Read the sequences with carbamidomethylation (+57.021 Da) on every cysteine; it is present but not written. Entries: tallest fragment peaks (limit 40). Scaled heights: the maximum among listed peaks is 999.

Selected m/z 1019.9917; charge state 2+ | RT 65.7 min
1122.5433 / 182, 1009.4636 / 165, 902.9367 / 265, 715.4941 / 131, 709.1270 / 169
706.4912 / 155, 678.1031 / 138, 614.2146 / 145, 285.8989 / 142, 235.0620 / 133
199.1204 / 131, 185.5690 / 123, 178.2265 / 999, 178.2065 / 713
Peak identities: y16²⁺ (902.94); y11 (1122.54); y10 (1009.46)
Candidates, best first: {"FSPDDK[+114.0429]LLASCSADGTLK": "60%"}
Observed mass: 2037.969 Da

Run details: The sample was obtained from Homo sapiens. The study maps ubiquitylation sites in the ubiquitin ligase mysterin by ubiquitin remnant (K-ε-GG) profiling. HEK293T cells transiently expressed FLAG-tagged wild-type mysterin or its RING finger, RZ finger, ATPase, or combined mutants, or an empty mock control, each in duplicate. Digestion enzyme: trypsin. Acquisition: HCD on Orbitrap Fusion Lumos.